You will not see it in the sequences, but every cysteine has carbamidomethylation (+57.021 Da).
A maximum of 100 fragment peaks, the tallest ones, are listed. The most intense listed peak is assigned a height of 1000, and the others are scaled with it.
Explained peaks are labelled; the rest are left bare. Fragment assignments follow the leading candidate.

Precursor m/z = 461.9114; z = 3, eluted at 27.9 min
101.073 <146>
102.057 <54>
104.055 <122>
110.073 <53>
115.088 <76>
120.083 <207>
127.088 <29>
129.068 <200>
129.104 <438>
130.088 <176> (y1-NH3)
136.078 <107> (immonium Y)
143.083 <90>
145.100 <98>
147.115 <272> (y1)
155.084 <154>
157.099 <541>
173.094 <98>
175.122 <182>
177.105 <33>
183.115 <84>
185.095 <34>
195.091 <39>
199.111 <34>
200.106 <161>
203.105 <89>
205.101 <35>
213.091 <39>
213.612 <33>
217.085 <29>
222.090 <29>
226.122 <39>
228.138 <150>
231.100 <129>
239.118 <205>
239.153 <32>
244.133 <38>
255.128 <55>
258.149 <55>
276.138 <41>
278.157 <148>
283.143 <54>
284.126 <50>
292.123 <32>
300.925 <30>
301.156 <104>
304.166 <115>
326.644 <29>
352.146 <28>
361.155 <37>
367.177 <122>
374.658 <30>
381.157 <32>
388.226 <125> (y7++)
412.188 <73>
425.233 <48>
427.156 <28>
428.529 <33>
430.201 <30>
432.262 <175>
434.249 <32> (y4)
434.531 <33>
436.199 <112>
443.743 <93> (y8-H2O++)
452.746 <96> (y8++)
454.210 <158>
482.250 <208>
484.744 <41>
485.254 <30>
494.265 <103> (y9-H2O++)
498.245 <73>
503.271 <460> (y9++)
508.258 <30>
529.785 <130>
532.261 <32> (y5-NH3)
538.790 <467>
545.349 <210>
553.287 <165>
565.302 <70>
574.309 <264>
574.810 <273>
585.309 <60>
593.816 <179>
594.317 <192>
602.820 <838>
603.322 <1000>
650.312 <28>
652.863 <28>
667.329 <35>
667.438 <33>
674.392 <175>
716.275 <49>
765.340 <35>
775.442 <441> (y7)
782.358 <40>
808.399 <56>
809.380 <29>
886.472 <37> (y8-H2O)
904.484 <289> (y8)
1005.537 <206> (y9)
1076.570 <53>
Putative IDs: {"TYNTELLDTVSK": "65%", "other": "35%"}

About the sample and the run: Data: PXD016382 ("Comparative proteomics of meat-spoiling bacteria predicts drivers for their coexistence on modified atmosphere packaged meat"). Recorded for this sample: material: bacterial cells; medium: meat simulation medium; time: exponential growth phase. The protease here was trypsin. For these measurements the instrument was Q Exactive HF-X and fragmentation was done by HCD.